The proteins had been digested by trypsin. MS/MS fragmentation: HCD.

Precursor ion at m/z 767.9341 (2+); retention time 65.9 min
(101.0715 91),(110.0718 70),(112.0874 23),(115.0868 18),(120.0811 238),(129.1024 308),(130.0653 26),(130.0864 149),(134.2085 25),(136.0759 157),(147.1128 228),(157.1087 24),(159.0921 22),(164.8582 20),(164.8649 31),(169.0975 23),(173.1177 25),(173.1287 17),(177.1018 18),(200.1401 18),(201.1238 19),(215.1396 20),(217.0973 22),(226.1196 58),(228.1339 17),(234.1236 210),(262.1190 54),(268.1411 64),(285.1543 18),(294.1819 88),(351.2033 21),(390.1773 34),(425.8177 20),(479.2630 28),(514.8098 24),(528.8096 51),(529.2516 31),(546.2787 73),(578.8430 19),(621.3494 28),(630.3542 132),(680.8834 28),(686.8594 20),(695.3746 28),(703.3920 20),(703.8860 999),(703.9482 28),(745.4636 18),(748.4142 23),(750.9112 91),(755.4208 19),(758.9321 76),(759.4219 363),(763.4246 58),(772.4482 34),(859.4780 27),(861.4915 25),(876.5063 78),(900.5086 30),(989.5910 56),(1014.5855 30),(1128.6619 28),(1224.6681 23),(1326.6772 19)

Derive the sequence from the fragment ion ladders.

Precursor m/z 767.9341, charge 2+, neutral mass 1533.854 Da.

The y-ion series, read from the C-terminus, with a start of 19.018 (water plus a proton):
y1 147.1128: +128.0950 = K
y2 294.1819: +147.0691 = F
y3 351.2033: +57.0214 = G
y4 479.2630: +128.0597 = Q
y6 763.4246: +284.1616 = a gap, perhaps Q + R
y7 876.5063: +113.0817 = L/I
y8 989.5910: +113.0847 = L/I
The gap from the last y ion to the whole peptide (MH+) is 545.27, which corresponds to unidentified residues

For the b series, read from the N-terminus and start from a proton (1.007):
b2 262.1190: +261.1117 = a gap, perhaps F + N
b3 390.1773: +128.0583 = Q
b4 546.2787: +156.1014 = R
b6 772.4482: +226.1695 = tentatively L/I + L/I
b7 900.5086: +128.0604 = Q

b 900.5086 plus y 479.2630 differs from the neutral mass plus two protons by 156.10 = R

Together the steps give {261.1117}QRLLQRQGFK, with each open stretch written as its mass. Read L as L or I.

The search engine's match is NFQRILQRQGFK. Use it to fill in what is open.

- NF: calculated 261.111, observed 261.1117
The whole peptide comes to 1533.853 Da, against 1533.854 measured.

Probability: 99%
Ions assigned:
- y1, 147.1128
- y2, 294.1819
- y3, 351.2033
- y4, 479.2630
- y6, 763.4246
- y7, 876.5063
- y8, 989.5910
- b2, 262.1190
- b3, 390.1773
- b4, 546.2787
- b6, 772.4482
- b7, 900.5086
- b8^2, 528.8096
- b10^2, 621.3494
- y1-H2O, 129.1024
- y1-NH3, 130.0864
- y7-NH3, 859.4780
- y9-NH3, 1128.6619
- b4-NH3, 529.2516
- b6-NH3, 755.4208
- b10-NH3, 1224.6681
- a2, 234.1236
- p-H2O^2, 758.9321
- p-NH3^2, 759.4219
- imm Q, 101.0715
- imm R-NH3, 112.0874
- imm F, 120.0811